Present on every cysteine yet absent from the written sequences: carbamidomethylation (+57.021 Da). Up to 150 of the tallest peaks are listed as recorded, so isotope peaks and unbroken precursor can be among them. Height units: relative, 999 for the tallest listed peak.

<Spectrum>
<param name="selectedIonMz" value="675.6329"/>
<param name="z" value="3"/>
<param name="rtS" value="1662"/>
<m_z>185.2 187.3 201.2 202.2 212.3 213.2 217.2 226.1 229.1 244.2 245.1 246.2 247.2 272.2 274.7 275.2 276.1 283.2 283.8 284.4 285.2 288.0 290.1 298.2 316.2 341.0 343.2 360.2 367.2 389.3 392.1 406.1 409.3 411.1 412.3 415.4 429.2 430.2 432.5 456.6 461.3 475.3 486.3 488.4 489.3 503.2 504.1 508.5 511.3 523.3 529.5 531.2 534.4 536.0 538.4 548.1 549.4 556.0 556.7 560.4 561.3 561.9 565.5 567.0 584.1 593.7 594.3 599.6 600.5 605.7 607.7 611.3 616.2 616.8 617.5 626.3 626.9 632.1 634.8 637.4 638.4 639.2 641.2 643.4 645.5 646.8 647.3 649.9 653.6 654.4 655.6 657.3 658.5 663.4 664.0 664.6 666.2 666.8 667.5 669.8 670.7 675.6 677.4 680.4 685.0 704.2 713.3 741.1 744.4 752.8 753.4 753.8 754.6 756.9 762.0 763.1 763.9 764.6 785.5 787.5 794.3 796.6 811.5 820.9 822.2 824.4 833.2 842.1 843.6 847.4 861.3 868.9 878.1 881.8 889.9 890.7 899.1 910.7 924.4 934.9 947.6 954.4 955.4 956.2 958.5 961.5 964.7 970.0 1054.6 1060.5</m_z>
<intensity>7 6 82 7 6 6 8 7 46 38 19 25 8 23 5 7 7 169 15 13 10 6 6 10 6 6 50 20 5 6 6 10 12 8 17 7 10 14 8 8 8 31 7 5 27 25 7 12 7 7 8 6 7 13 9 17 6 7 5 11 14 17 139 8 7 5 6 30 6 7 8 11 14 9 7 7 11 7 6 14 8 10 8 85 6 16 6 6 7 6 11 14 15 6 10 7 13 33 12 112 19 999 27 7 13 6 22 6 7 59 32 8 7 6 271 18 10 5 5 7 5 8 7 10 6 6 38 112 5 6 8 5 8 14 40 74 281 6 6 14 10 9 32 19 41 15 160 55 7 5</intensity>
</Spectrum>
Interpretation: PMNCPGHCLMFDHRPR
How sure: very strong, 99%
Protein match: Threonine--tRNA ligase 1, cytoplasmic (Tars1, Q9D0R2)
Precursor neutral mass: 2023.877 Da
Fragment ions: a2 at 201.2, b2 at 229.1, y2 at 272.2, y4^2+ at 283.2, b3 at 343.2, a4 at 475.3, b4 at 503.2, b4 isotope at 504.1, y4 at 565.5, y15^3+ at 643.4, b6 at 657.3, p-H2O^3+ at 669.8, y5 at 680.4, y12-H2O^2+ at 752.8, y12^2+ at 762.0, b7 at 794.3, y13^2+ at 842.1, y14^2+ at 899.1, b8 at 954.4, y15-H2O^2+ at 955.4, y7 at 958.5, y15^2+ at 964.7

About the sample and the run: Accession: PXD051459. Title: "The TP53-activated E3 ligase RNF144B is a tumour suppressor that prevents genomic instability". Taxonomy: Mus musculus. Conditions of this sample: material: oncogene-expressing (E1A, HRas G12V) mouse embryonic fibroblasts; genotype: Rnf144b knockdown (shRNA); medium: DMEM with 10% FBS. Peptides were generated by digestion with trypsin. Run on Orbitrap Eclipse, fragmented with HCD. Expect fragment mass errors of up to 0.5 m/z.